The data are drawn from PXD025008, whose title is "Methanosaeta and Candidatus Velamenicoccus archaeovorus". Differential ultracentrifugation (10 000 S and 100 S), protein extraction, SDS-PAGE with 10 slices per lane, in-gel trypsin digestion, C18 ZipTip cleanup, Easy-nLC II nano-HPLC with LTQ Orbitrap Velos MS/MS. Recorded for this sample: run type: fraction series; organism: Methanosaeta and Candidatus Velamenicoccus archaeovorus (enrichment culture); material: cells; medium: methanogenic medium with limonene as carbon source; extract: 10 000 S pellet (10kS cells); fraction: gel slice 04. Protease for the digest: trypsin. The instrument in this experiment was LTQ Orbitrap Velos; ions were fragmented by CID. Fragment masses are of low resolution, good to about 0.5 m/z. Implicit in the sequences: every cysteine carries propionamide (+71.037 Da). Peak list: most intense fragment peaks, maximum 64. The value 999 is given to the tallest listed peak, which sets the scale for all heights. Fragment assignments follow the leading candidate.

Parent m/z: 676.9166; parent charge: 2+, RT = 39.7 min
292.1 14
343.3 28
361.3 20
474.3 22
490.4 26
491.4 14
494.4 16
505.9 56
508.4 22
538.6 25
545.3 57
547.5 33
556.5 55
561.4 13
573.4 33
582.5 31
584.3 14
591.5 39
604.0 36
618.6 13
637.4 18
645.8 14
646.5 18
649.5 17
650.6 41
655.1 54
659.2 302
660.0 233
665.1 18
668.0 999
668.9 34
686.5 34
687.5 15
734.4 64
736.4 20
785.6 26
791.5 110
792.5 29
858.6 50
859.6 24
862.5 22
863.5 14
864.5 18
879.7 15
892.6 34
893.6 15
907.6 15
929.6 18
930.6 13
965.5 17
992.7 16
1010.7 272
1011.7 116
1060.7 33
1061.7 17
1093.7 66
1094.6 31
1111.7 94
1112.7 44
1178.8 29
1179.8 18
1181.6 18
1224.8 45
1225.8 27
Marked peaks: y3 +ADR at 361.3, y4 +I at 474.3, y5 +V at 573.4, y6 +L at 686.5, y7 +V at 785.6, y9 +PQ at 1010.7, y9^2 at 505.9, y10 +T at 1111.7, y11 +L at 1224.8, b8 at 879.7, b11 +IAD at 1178.8, y10-H2O at 1093.7, y11-H2O^2 at 604.0, b8-NH3 at 862.5, prec-H2O^2 at 668.0, y6 iso1 at 687.5, b8-NH3 iso1 at 863.5, y9 iso1 at 1011.7, y10 iso1 at 1112.7, b11 iso1 at 1179.8, y11 iso1 at 1225.8
Top candidate: KLTPQVLVIADR
Assignment confidence: near certain
Modifications: none; Cleavages seen: 9 of 11; Stretches of unproven order: P4-Q5, A10-D11